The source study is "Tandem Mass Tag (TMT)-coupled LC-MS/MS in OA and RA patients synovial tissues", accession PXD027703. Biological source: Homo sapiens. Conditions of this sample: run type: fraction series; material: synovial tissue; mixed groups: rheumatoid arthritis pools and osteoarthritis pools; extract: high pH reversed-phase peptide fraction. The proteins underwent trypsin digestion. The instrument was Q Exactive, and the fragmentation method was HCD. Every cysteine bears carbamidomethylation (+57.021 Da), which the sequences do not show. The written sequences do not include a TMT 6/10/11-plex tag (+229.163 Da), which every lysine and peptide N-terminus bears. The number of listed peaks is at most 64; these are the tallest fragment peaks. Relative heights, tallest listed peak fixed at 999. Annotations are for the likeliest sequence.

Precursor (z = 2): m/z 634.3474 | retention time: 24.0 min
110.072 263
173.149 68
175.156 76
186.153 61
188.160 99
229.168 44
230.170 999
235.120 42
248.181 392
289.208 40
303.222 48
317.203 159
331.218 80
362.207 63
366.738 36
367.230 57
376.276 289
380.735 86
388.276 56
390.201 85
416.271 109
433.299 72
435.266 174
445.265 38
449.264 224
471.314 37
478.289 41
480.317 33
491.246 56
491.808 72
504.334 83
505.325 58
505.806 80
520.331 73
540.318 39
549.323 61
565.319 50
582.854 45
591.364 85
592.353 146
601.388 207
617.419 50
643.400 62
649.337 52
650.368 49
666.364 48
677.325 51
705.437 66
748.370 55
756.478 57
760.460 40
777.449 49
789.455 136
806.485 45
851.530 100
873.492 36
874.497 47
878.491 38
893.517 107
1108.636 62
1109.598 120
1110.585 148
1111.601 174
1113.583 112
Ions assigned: y(1) +K (376.276), y(2) +G (433.299), y(3) +S (520.331), y(4) +A (591.364), y(5) +W (777.449), y(6) +T (878.491), b(1) +C (390.201), b(2) +T (491.246), b(3) +W (677.325), b(4) +A (748.370), y(2)-NH3 (416.271), a(1) (362.207), a(3) (649.337), intact tag (230.170)
Rank 1: CTWASGK (0.99)
Modifications: only the fixed ones
Calculated monoisotopic mass: 1266.6796 Da
Precursor error: +0.5 ppm
Matched intensity: 32%
Bonds covered: 6 of 6
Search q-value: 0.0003
Species: Homo sapiens